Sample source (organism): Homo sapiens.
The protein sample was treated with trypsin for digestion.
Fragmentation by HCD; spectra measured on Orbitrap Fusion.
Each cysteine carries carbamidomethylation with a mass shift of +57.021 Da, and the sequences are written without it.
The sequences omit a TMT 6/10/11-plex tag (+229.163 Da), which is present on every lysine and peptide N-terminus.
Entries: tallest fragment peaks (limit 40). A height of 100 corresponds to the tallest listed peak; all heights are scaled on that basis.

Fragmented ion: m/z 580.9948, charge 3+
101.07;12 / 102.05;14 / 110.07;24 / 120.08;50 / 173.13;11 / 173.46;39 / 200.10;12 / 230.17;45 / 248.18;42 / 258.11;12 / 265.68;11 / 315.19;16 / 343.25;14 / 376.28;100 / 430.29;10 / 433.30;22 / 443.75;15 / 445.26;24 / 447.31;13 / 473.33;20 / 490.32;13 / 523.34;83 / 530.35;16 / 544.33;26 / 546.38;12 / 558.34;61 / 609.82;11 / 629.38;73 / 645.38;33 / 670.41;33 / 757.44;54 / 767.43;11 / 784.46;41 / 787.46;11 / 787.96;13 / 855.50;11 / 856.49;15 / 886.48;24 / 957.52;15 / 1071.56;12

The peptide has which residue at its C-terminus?
Lysine (K).

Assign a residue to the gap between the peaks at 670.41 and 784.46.
A difference of 114.05 is observed; it matches asparagine (N), residue mass 114.04.

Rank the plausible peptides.
QSIAQEANFFK
ID confidence: confident

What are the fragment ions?
101.07 (imm(Q)), 102.05 (imm(E)), 120.08 (imm(F)), 200.10 (int AQ), 230.17 (intact tag), 258.11 (int QE), 376.28 (y1), 445.26 (b2), 523.34 (y2), 530.35 (a3), 558.34 (b3), 629.38 (b4), 670.41 (y3), 757.44 (b5), 767.43 (y4-NH3), 784.46 (y4), 855.50 (y5), 886.48 (b6), 957.52 (b7), 1071.56 (b8)

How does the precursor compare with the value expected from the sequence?
By calculation the m/z is 580.9943, which means an error of +0.8 ppm.

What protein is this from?
Cilia- and flagella-associated protein 221 (CFAP221, Q4G0U5), residues 501 to 511.

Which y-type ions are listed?
y1, y2, y3, y4 and y5.

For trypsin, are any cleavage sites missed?
None were missed.